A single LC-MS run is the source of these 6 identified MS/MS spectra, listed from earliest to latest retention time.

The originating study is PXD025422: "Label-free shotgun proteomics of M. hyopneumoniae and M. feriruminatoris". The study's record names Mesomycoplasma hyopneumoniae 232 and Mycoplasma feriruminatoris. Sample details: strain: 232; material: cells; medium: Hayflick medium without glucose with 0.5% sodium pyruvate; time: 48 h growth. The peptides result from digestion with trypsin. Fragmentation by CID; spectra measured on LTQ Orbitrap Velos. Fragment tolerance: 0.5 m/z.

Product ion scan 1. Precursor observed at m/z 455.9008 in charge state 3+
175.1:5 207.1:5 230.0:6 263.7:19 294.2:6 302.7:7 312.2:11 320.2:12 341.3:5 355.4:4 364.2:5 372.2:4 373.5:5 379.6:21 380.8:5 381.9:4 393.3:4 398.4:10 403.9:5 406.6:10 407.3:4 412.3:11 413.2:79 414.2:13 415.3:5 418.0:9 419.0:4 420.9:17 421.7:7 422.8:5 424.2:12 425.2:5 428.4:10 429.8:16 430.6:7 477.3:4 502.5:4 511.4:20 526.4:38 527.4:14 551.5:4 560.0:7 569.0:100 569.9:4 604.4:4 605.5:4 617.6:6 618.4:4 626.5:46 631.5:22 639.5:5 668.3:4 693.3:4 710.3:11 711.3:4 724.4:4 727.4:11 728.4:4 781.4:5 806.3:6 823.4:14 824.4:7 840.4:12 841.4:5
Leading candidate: NDDRPEIITHR
Confidence: 99%
Could also be: none
Molecular formula: C56H92N20O20; Matched intensity: 64%; Organism: Mesomycoplasma hyopneumoniae; Precursor neutral mass: 1364.681 Da
Assignments:
175.1 y1
263.7 y4^2
294.2 y2-H2O
312.2 y2
320.2 y5^2
364.2 b6^2
379.6 y9^3
413.2 y3
414.2 y3 M+1
418.0 y10^3
420.9 b7^2
477.3 b8^2
511.4 y8^2
526.4 y4
527.4 y4 M+1
569.0 y9^2
626.5 y10^2
639.5 y5
710.3 b6-NH3
711.3 b6-NH3 M+1
727.4 b6
728.4 b6 M+1
840.4 b7
841.4 b7 M+1

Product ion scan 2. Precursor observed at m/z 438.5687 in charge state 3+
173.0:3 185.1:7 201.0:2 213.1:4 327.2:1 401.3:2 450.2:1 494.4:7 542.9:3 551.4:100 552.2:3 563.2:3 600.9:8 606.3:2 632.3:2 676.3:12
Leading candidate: LVNINENDRAR
Confidence: 90%
Could also be: none
Molecular formula: C53H92N20O19; Matched intensity: 79%; Organism: Mesomycoplasma hyopneumoniae; Precursor neutral mass: 1312.684 Da
Assignments:
185.1 a2
213.1 b2
327.2 b3
494.4 y8^2
551.4 y9^2
600.9 y10^2

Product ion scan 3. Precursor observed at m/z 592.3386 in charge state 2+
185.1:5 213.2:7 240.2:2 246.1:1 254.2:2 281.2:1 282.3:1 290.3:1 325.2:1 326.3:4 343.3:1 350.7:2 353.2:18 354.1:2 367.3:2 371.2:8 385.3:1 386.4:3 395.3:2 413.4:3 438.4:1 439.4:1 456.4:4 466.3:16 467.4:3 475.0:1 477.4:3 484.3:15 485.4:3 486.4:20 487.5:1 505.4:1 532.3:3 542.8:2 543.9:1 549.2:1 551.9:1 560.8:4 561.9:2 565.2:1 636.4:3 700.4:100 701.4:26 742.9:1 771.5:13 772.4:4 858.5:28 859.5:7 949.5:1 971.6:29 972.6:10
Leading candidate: VIISAPAGNDVK
Confidence: 99%
Could also be: none
Molecular formula: C52H90N14O17; Matched intensity: 81%; Organism: Mesomycoplasma hyopneumoniae; Precursor neutral mass: 1182.663 Da
Assignments:
185.1 a2
213.2 b2
326.3 b3
386.4 y8^2
395.3 b4-H2O
413.4 b4
456.4 a5
466.3 b5-H2O
477.4 y10-H2O^2
484.3 b5
485.4 b5 M+1
486.4 y10^2
532.3 y5
700.4 y7
701.4 y7 M+1
771.5 y8
772.4 y8 M+1
858.5 y9
859.5 y9 M+1
971.6 y10
972.6 y10 M+1

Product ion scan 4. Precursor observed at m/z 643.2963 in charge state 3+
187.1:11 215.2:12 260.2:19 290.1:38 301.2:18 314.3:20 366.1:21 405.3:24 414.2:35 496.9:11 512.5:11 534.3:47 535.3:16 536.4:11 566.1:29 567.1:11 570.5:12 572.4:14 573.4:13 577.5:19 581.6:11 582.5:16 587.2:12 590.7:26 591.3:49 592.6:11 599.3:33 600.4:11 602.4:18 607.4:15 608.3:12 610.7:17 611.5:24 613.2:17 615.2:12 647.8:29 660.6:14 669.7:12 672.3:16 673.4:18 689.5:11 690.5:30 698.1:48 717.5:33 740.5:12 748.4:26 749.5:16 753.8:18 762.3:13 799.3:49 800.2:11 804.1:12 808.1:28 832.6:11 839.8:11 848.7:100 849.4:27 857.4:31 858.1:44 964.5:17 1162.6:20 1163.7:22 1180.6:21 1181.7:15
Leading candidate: TIVYNVNC[Carbamidomethyl]DTITEDDR
Confidence: 99%
Could also be: none
Molecular formula: C79H126N22O32S; Matched intensity: 39%; Organism: Mesomycoplasma hyopneumoniae; Precursor neutral mass: 1926.867 Da
Assignments:
187.1 a2
215.2 b2
290.1 y2
314.3 b3
405.3 y3
534.3 y4
535.3 y4 M+1
591.3 b5
669.7 y11^2
690.5 b6
698.1 b12^2
717.5 y12-H2O^2
748.4 y6
749.5 y6 M+1
808.1 y13^2
849.4 y7
857.4 y14^2
964.5 b8 or y8
1162.6 b10-H2O
1180.6 b10
1181.7 b10 M+1

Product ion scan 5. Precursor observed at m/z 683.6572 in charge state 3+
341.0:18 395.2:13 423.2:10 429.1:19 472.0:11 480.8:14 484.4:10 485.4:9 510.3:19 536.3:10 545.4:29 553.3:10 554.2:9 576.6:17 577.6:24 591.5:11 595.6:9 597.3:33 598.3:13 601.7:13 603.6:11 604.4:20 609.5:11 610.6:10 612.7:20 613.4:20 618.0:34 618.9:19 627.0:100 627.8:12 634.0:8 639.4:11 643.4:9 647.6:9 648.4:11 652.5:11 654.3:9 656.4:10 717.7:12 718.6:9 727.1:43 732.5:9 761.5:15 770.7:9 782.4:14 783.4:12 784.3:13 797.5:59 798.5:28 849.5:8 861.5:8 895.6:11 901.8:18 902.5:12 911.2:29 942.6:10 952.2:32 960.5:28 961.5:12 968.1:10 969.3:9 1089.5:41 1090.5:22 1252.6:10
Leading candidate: DLFAHTFQEYLSSDFTK
Confidence: 99%
Could also be: none
Molecular formula: C95H133N21O30; Matched intensity: 52%; Organism: Mesomycoplasma hyopneumoniae; Precursor neutral mass: 2047.950 Da
Assignments:
395.2 y3
472.0 b8-H2O^2 or y8-H2O^2
480.8 y8^2 or b8^2
510.3 y4
536.3 b9-H2O^2 or y9-H2O^2
545.4 y9^2 or b9^2
597.3 y5
598.3 y5 M+1
609.5 y10^2
618.0 b10-H2O^2
627.0 b10^2
727.1 b12^2
761.5 b13-H2O^2
770.7 b13^2
797.5 y7
798.5 y7 M+1
911.2 y15^2
952.2 b16^2
960.5 y8 or b8
1089.5 y9 or b9
1252.6 b10

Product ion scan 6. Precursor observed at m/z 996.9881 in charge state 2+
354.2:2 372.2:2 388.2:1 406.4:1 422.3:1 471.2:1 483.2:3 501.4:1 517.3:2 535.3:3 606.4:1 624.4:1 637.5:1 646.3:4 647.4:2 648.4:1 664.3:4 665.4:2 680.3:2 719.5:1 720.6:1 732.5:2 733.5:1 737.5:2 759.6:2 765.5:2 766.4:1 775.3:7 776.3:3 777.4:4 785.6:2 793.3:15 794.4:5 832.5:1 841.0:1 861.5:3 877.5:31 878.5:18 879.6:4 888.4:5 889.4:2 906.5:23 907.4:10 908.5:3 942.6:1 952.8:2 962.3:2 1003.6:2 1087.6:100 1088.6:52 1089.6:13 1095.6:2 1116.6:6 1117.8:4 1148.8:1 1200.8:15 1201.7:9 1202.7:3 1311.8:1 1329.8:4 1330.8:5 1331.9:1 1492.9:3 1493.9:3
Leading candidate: EEIEYEIPIPEDLFEK
Confidence: 90%
Could also be: none
Molecular formula: C92H137N17O32; Matched intensity: 78%; Organism: Mesomycoplasma hyopneumoniae; Precursor neutral mass: 1991.962 Da
Assignments:
372.2 b3
483.2 b4-H2O
535.3 y9-H2O^2
646.3 b5-H2O
664.3 b5
775.3 b6-H2O
793.3 b6
794.4 b6 M+1
877.5 y7
878.5 y7 M+1
888.4 b7-H2O
889.4 b7-H2O M+1
906.5 b7
907.4 b7 M+1
1003.6 b8
1087.6 y9
1088.6 y9 M+1
1116.6 b9
1117.8 b9 M+1
1200.8 y10
1201.7 y10 M+1
1329.8 y11
1492.9 y12